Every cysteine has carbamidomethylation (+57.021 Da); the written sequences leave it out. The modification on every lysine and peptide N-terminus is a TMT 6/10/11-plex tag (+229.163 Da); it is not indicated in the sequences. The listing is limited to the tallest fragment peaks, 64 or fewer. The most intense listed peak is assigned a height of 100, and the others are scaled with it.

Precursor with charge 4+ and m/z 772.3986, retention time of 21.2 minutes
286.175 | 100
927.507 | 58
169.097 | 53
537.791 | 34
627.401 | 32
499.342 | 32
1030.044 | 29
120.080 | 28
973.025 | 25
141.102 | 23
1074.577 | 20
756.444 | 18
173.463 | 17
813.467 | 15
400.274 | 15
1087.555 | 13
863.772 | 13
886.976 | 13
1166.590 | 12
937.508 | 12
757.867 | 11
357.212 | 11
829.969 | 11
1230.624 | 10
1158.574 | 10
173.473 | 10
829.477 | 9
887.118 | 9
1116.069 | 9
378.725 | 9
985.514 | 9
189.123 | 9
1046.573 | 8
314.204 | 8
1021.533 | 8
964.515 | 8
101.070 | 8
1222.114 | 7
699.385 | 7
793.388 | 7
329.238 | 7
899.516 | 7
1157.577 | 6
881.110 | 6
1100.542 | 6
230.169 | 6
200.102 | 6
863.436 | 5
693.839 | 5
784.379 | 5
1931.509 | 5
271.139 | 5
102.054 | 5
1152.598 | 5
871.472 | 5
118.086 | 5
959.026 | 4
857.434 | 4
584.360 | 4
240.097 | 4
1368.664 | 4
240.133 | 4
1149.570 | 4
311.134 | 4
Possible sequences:
1. VAVQEGNFPEKDTANN[+0.9840]GTQQAAAPAV [fairly confident]
Mods: deamidation on N16
Theoretical neutral mass: 3085.5722 Da
Protein match: Uncharacterized protein (CTHT_0013550, G0S1G8)
Taxon: Chaetomium thermophilum
Precursor neutral mass: 3085.565 Da
Order taken from the database: P9-K11, Q20-A22
Peak assignments: 286.175 (y3) | 927.507 (b7) | 169.097 (internal AP) | 627.401 (b4) | 499.342 (b3) | 1030.044 (b15++) | 120.080 (F immonium) | 973.025 (b14++) | 141.102 (internal AP-CO) | 1074.577 (b8) | 756.444 (b5) | 813.467 (b6) | 400.274 (b2) | 1087.555 (b16++) | 886.976 (b12++) | 1166.590 (b18++) | 937.508 (b13++) | 357.212 (y4) | 1230.624 (b19++) | 829.477 (b11++) | 1116.069 (b17++) | 189.123 (y2) | 1021.533 (b15-NH3++) | 964.515 (b14-NH3++) | 101.070 (Q immonium) | 1222.114 (b19-NH3++) | 699.385 (internal PEKD) | 329.238 (b1) | 899.516 (a7) | 1157.577 (b18-H2O++) | 230.169 (whole tag) | 200.102 (internal QA) | 271.139 (internal QAA) | 102.054 (E immonium) | 871.472 (internal PEKDTA) | 118.086 (y1) | 584.360 (internal PEK) | 240.133 (internal AAP)

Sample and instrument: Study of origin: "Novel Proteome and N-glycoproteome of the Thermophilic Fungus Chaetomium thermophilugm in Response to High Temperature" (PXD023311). The origin of the sample is Thermochaetoides thermophila. Sample conditions: strain: CGMCC 3.17990; material: mycelium; medium: CCM medium; time: 3 days growth; temperature: 30, 50 and 55 °C mixed in one TMT set; fraction: 7. Proteolysis: trypsin. Run on Q Exactive Plus, fragmented with HCD.